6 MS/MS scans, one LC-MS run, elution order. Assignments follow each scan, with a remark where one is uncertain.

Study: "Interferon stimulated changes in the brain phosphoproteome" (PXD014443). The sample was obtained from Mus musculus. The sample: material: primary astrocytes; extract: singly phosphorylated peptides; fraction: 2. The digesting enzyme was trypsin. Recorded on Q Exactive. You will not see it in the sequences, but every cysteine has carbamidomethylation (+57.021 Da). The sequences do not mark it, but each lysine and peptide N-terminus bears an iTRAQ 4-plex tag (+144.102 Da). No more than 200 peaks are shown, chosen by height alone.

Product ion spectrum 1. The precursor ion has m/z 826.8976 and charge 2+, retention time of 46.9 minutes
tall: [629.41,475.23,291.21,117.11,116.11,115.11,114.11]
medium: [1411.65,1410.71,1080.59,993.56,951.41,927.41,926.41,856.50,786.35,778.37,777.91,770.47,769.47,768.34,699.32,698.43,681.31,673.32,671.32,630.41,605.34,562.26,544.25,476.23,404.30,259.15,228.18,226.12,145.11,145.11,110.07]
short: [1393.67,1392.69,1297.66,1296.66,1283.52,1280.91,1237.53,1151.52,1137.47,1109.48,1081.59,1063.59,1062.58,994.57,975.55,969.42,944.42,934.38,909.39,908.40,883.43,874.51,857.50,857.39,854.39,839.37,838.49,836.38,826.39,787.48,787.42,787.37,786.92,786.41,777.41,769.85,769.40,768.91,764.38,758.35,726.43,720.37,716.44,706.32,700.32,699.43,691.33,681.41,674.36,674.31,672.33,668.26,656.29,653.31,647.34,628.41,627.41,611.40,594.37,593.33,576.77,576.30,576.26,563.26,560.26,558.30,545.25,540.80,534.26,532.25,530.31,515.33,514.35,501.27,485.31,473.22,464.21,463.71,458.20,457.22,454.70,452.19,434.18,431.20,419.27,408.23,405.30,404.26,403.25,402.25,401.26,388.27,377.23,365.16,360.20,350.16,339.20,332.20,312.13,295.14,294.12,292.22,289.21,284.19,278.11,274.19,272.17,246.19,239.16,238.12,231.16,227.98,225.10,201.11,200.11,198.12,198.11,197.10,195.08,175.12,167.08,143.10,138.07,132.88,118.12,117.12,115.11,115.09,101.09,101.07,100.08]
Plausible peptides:
* NTDSHSAS(ph)PQLK: 99%
PTMs: phosphorylation on S8
Precursor mass error: -0.2 ppm
Intensity explained: 75%
What each peak is: imm(Q) at 101.07, imm(H) at 110.07, reporter ion at 114.11, reporter ion at 115.11, reporter ion at 115.11, reporter ion at 116.11, reporter ion at 117.11, reporter ion at 117.12, reporter ion 13C at 118.12, tag ion at 145.11, SH-CO internal at 197.10, PQ-CO internal at 198.12, SH internal at 225.10, PQ internal at 226.12, a1 at 231.16, b1 at 259.15, y1-NH3 at 274.19, y1 at 291.21, y1 13C at 292.22, SHS-H2O internal at 294.12, SHS internal at 312.13, a2 at 332.20, PQL internal at 339.20, b2 at 360.20, y2 at 404.30, y2 13C at 405.30, b3-H2O at 457.22, b3-NH3 at 458.20, b8-H3PO4++ at 463.71, b8-H3PO4++ 13C at 464.21, b3 at 475.23, b3 13C at 476.23, y3-H2O at 514.35, y3-NH3 at 515.33, a4 at 534.26, y9-H3PO4++ at 540.80, b4-H2O at 544.25, b4-H2O 13C at 545.25, b4 at 562.26, b4 13C at 563.26, b10-H3PO4++ at 576.26, b10-H3PO4++ 13C at 576.77, y4-H2O at 611.40, y4 at 629.41, y4 13C at 630.41, a5 at 671.32, a5 13C at 672.33, b5-H2O at 681.31, y5-H3PO4 at 698.43, b5 at 699.32, y5-H3PO4 13C at 699.43, b5 13C at 700.32, a6 at 758.35, b6-H2O at 768.34, y6-H3PO4 at 769.47, y6-H3PO4 13C at 770.47, precursor-H3PO4++ at 777.91, b6 at 786.35, b7-H2O at 839.37, y7-H3PO4 at 856.50, b7 at 857.39, y7-H3PO4 13C at 857.50, b8-H3PO4 at 926.41, b8-H3PO4 13C at 927.41, y8-H3PO4 at 993.56, y8-H3PO4 13C at 994.57, y9-H3PO4 at 1080.59, y9-H3PO4 13C at 1081.59, b10-H3PO4 at 1151.52, y11-H3PO4 at 1296.66, y11-H3PO4 13C at 1297.66

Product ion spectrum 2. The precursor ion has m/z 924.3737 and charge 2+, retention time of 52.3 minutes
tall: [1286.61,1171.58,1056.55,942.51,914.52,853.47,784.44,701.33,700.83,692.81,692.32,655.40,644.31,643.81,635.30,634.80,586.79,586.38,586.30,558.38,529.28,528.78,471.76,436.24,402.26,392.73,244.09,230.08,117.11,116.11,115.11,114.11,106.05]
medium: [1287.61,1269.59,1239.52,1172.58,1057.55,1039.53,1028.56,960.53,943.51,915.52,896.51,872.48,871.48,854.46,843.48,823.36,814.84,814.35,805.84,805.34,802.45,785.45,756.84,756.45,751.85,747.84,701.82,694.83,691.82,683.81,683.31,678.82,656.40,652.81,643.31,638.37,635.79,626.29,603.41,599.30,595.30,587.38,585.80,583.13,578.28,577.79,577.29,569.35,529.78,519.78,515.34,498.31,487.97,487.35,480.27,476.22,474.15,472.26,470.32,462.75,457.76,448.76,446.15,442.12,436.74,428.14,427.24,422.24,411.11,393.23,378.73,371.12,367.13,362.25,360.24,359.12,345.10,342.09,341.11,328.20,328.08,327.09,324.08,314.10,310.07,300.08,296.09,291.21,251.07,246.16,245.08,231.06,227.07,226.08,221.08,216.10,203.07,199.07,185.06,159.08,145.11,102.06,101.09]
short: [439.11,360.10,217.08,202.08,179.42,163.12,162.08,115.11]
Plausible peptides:
* TRLAS(ph)ESANDDNEDS: 95%
* TRLASES(ph)ANDDNEDS: 5%
The site of the modification is ambiguous.
PTMs: phosphorylation on S5
Precursor mass error: -0.6 ppm
Intensity explained: 64%
What each peak is under the best match: imm(E) at 102.06, y1 at 106.05, reporter ion at 114.11, reporter ion at 115.11, reporter ion at 115.11, reporter ion at 116.11, reporter ion at 117.11, tag ion at 145.11, SA internal at 159.08, ES-H2O internal at 199.07, ND-CO internal at 202.08, y2-H2O at 203.07, NE-CO internal at 216.10, ES internal at 217.08, y2 at 221.08, NE-H2O internal at 226.08, ED-H2O internal at 227.07, ND internal at 230.08, DD internal at 231.06, NE internal at 244.09, ED internal at 245.08, b1 at 246.16, DNE-H2O internal at 341.11, NDD internal at 345.10, DNE internal at 359.12, b2 at 402.26, b7-H3PO4++ at 436.24, b7-H3PO4++ 13C at 436.74, y4-H2O at 446.15, b8-H3PO4++ at 471.76, b8-H3PO4++ 13C at 472.26, DDNE internal at 474.15, b7-H2O++ at 476.22, a3 at 487.35, b3-NH3 at 498.31, b3 at 515.34, b9-H3PO4++ at 528.78, a4 at 558.38, b4-NH3 at 569.35, b10-H3PO4++ at 586.30, b4 at 586.38, b10-H3PO4++ 13C at 586.79, b4 13C at 587.38, b11-H3PO4++ at 643.81, b11-H3PO4++ 13C at 644.31, b5-H3PO4 at 655.40, b5-H3PO4 13C at 656.40, b12-H3PO4++ at 700.83, b12-H3PO4++ 13C at 701.33, b6-H3PO4 at 784.44, b6-H3PO4 13C at 785.45, b13-H2O++ at 805.34, b13-H2O++ 13C at 805.84, b7-H3PO4 at 871.48, b7-H3PO4 13C at 872.48, b8-H3PO4 at 942.51, b8-H3PO4 13C at 943.51, b9-H3PO4 at 1056.55, b9-H3PO4 13C at 1057.55, b10-H3PO4 at 1171.58, b10-H3PO4 13C at 1172.58, b11-H3PO4 at 1286.61

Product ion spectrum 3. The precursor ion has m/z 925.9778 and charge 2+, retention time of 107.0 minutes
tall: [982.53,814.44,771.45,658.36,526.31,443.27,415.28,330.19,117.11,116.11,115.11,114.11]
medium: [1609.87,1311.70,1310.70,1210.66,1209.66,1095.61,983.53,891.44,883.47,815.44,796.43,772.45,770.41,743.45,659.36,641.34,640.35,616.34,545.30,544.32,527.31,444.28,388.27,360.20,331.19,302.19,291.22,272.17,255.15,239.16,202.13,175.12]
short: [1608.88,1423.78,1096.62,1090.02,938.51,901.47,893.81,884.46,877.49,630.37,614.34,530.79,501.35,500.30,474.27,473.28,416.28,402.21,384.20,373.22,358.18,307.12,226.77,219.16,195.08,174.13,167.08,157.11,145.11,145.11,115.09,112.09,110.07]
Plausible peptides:
* GQLTNIVS(ph)PTAATTPR: 99%
PTMs: phosphorylation on S8
Precursor mass error: -0.6 ppm
Intensity explained: 86%
What each peak is: imm(R-NH3) at 112.09, reporter ion at 114.11, reporter ion at 115.11, reporter ion at 116.11, reporter ion at 117.11, tag ion at 145.11, y1-H2O at 157.11, a1 at 174.13, y1 at 175.12, b1 at 202.13, y2-NH3 at 255.15, y2 at 272.17, a2 at 302.19, b2 at 330.19, b2 13C at 331.19, y3 at 373.22, a3 at 415.28, a3 13C at 416.28, b3 at 443.27, b3 13C at 444.28, y4 at 474.27, b4-H2O at 526.31, b4-H2O 13C at 527.31, b4 at 544.32, y5 at 545.30, y6 at 616.34, a5 at 630.37, b5-H2O at 640.35, b5-NH3 at 641.34, b5 at 658.36, a6 at 743.45, b6 at 771.45, b6 13C at 772.45, y8-H2O at 796.43, y8 at 814.44, y8 13C at 815.44, y9-H3PO4 at 883.47, y9-H3PO4 13C at 884.46, y10-H3PO4 at 982.53, y10-H3PO4 13C at 983.53, y11-H3PO4 at 1095.61, y11-H3PO4 13C at 1096.62, y12-H3PO4 at 1209.66, y12-H3PO4 13C at 1210.66, y13-H3PO4 at 1310.70, y13-H3PO4 13C at 1311.70, y14-H3PO4 at 1423.78

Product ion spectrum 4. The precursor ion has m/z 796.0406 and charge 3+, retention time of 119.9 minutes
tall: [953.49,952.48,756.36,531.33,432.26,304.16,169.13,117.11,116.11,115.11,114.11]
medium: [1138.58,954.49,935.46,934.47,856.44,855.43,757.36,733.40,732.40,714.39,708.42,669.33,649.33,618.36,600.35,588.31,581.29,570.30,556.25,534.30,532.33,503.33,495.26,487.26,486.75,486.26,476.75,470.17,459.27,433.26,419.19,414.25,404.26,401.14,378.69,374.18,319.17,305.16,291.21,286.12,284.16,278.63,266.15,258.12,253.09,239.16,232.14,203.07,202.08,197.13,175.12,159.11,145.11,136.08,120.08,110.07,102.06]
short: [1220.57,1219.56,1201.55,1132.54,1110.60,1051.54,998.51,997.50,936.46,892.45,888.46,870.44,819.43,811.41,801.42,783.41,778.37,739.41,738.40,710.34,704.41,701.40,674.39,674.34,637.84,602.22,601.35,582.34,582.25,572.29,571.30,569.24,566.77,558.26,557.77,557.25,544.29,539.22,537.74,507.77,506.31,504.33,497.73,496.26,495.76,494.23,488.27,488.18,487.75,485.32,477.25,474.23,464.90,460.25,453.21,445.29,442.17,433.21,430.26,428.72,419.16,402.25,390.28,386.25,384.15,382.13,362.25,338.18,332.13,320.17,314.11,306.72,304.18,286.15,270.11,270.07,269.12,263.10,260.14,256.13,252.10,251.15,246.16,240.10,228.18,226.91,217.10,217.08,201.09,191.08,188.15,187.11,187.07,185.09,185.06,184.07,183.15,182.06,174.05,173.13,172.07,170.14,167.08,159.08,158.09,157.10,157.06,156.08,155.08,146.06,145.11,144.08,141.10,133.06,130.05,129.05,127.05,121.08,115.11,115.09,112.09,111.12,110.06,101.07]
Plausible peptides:
* SSIVSNSS(ph)FDSVPVSLHDER: 60%
* SSIVSNS(ph)SFDSVPVSLHDER: 40%
The site of the modification is ambiguous.
What each peak is under the best match: imm(E) at 102.06, imm(H) at 110.07, imm(R-NH3) at 112.09, reporter ion at 114.11, reporter ion at 115.11, reporter ion at 115.11, reporter ion at 116.11, reporter ion at 117.11, imm(F) at 120.08, imm(F) 13C at 121.08, tag ion at 145.11, y1-NH3 at 158.09, VS-CO internal at 159.11, VP-CO internal at 169.13, VP-CO internal 13C at 170.14, y1 at 175.12, SN-H2O internal at 184.07, DS-H2O internal at 185.06, VS internal at 187.11, VP internal at 197.13, SN internal at 202.08, DS internal at 203.07, b1 at 232.14, LH internal at 251.15, HD internal at 253.09, FD internal at 263.10, SVP-H2O internal at 266.15, y4++ at 278.63, SVP internal at 284.16, y2-H2O at 286.15, y2 at 304.16, y2 13C at 305.16, b2 at 319.17, SLH-H2O internal at 320.17, SLH internal at 338.18, y6++ at 378.69, HDE internal at 382.13, a3 at 404.26, b3-H2O at 414.25, y3 at 419.19, b3 at 432.26, b3 13C at 433.26, SLHD internal at 453.21, y8++ at 476.75, y8++ 13C at 477.25, a4 at 503.33, b4 at 531.33, b4 13C at 532.33, PVSLH internal at 534.30, y4-NH3 at 539.22, y4 at 556.25, y4 13C at 557.25, b5-H2O at 600.35, b5-H2O 13C at 601.35, b5 at 618.36, PVSLHD internal at 649.33, y5 at 669.33, a6 at 704.41, b6-H2O at 714.39, b6 at 732.40, b6 13C at 733.40, y6 at 756.36, y6 13C at 757.36, b7-H2O at 801.42, b7 at 819.43, y7 at 855.43, y7 13C at 856.44, b8-H3PO4 at 888.46, y8-H2O at 934.47, y8-NH3 at 935.46, y8-NH3 13C at 936.46, y8 at 952.48, y8 13C at 953.49, y8 13C2 at 954.49, y9 at 1051.54, y10 at 1138.58

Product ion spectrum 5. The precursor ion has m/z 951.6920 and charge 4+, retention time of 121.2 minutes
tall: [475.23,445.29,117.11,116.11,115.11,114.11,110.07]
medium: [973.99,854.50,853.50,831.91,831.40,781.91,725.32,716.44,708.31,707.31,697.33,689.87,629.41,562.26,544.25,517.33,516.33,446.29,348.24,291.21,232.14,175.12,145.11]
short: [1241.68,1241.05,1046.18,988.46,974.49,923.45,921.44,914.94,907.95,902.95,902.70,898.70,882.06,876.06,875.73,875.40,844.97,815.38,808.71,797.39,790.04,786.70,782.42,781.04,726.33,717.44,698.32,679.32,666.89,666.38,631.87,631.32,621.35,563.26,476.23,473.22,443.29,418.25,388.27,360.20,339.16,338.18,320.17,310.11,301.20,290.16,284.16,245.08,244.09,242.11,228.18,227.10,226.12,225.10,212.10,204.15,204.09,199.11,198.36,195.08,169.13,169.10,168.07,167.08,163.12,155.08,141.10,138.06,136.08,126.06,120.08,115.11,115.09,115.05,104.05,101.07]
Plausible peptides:
* SQDSYPVSPRPFSS(ph)PSMS(ph)PSHGMSIHSLAPGK: 65%
* SQDSYPVS(ph)PRPFSSPSMS(ph)PSHGMSIHSLAPGK: 10%
* SQDSYPVSPRPFS(ph)SPSMS(ph)PSHGMSIHSLAPGK: 5%
* something else: 20%
The site of the modification is ambiguous.
What each peak is under the best match: imm(Q) at 101.07, imm(M) at 104.05, imm(H) at 110.07, reporter ion at 114.11, reporter ion at 115.11, reporter ion at 115.11, reporter ion at 116.11, reporter ion at 117.11, imm(F) at 120.08, imm(Y) at 136.08, AP-CO internal at 141.10, tag ion at 145.11, PG internal at 155.08, AP internal at 169.10, a1 at 204.15, SH internal at 225.10, APG internal at 226.12, b1 at 232.14, QD internal at 244.09, PVS internal at 284.16, y1 at 291.21, SIH-H2O internal at 320.17, SIH internal at 338.18, y2 at 348.24, b2 at 360.20, y7-H2O++ at 418.25, y3 at 445.29, y3 13C at 446.29, b3 at 475.23, b3 13C at 476.23, y4 at 516.33, y4 13C at 517.33, b4-H2O at 544.25, b4 at 562.26, b4 13C at 563.26, y11++ at 621.35, y5 at 629.41, b10++ at 631.32, y12++ at 689.87, a5 at 697.33, b5-H2O at 707.31, y6 at 716.44, y6 13C at 717.44, b5 at 725.32, y14++ at 781.91, b14-H3PO4++ at 831.40, b14-H3PO4++ 13C at 831.91, y7 at 853.50, y7 13C at 854.50, b7 at 921.44, b16-H3PO4++ at 923.45, y18-H3PO4++ at 973.99, y18-H3PO4++ 13C at 974.49, y11 at 1241.68

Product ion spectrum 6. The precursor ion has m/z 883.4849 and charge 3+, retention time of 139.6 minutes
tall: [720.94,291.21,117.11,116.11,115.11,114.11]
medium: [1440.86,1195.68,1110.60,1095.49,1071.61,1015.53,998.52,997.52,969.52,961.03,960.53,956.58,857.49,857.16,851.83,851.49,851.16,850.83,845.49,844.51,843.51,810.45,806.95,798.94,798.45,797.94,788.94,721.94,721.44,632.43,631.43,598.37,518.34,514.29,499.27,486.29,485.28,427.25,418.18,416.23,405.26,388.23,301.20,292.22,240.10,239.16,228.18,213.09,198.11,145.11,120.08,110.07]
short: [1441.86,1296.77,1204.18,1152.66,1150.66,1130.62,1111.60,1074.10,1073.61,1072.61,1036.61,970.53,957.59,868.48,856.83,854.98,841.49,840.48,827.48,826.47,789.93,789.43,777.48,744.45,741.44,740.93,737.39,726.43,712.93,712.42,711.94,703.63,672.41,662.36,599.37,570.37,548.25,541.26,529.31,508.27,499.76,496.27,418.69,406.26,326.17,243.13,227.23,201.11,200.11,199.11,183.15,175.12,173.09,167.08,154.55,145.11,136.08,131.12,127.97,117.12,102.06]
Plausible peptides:
* RGSS(ph)PGSLEIPKDLPDILNK: 60%
* RGS(ph)SPGSLEIPKDLPDILNK: 30%
* RGSSPGS(ph)LEIPKDLPDILNK: 5%
The site of the modification is ambiguous.
What each peak is under the best match: imm(E) at 102.06, reporter ion at 114.11, reporter ion at 115.11, reporter ion at 116.11, reporter ion at 117.11, reporter ion at 117.12, tag ion at 145.11, PD internal at 213.09, LE internal at 243.13, y1 at 291.21, y1 13C at 292.22, DLP internal at 326.17, y2-NH3 at 388.23, y2 at 405.26, y2 13C at 406.26, b7-H2O++ at 418.18, b7-H2O++ 13C at 418.69, b3-H2O at 427.25, PKD internal at 485.28, PKD internal 13C at 486.29, b9-H3PO4++ at 499.27, b9-H3PO4++ 13C at 499.76, b4-H3PO4 at 514.29, y3 at 518.34, b9++ at 548.25, IPKD internal at 598.37, y4 at 631.43, y4 13C at 632.43, y9++ at 672.41, y10-H2O++ at 711.94, y10-NH3++ at 712.42, y10-NH3++ 13C at 712.93, y10++ at 720.94, y10++ 13C at 721.44, y10++ 13C2 at 721.94, y11++ at 777.48, b13-H3PO4++ at 797.94, b13-H3PO4++ 13C at 798.45, b13-H3PO4++ 13C2 at 798.94, PKDLPD internal at 810.45, y6-NH3 at 826.47, y6-NH3 13C at 827.48, y6 at 843.51, y6 13C at 844.51, precursor-H3PO4+++ at 850.83, precursor-H3PO4+++ 13C at 851.16, precursor-H3PO4+++ 13C2 at 851.49, precursor-H3PO4+++ 13C3 at 851.83, b8-H3PO4 at 868.48, y7 at 956.58, y7 13C at 957.59, b16-H3PO4++ at 960.53, b16-H3PO4++ 13C at 961.03, b9-H3PO4 at 997.52, b9-H3PO4 13C at 998.52, y8 at 1071.61, y8 13C at 1072.61, b18-H3PO4++ at 1073.61, b9 at 1095.49, b10-H3PO4 at 1110.60, b10-H3PO4 13C at 1111.60, y10 at 1440.86, y10 13C at 1441.86